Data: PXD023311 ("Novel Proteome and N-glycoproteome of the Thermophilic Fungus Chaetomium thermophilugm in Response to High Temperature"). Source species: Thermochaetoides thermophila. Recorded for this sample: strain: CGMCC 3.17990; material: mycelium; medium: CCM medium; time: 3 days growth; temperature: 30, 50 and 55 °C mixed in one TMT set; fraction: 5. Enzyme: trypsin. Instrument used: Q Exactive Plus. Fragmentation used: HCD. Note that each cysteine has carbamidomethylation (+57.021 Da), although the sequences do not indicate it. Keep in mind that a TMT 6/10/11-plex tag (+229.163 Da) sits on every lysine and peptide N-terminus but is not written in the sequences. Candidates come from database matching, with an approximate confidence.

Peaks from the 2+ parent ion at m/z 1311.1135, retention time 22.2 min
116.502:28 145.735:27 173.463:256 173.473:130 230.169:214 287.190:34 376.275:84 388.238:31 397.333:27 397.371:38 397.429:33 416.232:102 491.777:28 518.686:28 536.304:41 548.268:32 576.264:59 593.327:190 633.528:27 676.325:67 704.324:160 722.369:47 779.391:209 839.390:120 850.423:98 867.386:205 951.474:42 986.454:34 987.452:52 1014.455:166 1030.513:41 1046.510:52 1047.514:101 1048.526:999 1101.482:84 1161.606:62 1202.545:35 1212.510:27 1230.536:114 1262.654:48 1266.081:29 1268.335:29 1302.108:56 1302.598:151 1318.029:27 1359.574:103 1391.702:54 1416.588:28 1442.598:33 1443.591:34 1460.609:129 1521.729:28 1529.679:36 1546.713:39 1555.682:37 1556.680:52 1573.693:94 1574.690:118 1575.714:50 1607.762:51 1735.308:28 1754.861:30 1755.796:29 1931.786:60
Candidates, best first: {"GECQYFSEETIPTAGEGCK": "firm, 99%"}
Chemical formula: C106[13C]8H175N25[15N]2O39S2 | Monoisotopic mass: 2620.2191 Da | Intensity explained: 77% | Bond coverage: 18 of 18 | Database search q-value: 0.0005 | Source protein: Mitochondrial genome maintenance protein MGM101 (CTHT_0044670, G0S960) | Species: Chaetomium thermophilum | Observed mass: 2620.212 Da
Fragment assignments:
376.28: y1+
536.30: y2+
593.33: y3+
722.37: y4+
779.39: y5+
850.42: y6+
951.47: y7+
1048.53: y8+
1161.61: y9+
1262.65: y10+
1391.70: y11+
1607.76: y13+
1754.86: y14+
287.19: b1+
416.23: b2+
576.26: b3+
704.32: b4+
867.39: b5+
1014.46: b6+
1101.48: b7+
1230.54: b8+
1359.57: b9+
1460.61: b10+
1573.69: b11+
1030.51: y8-H2O+
1212.51: b8-H2O+
1442.60: b10-H2O+
1443.59: b10-NH3+
1555.68: b11-H2O+
1556.68: b11-NH3+
388.24: a2+
548.27: a3+
676.33: a4+
839.39: a5+
986.45: a6+
1302.11: precursor-H2O++
1302.60: precursor-NH3++
230.17: intact tag
1574.69: b11+ isotope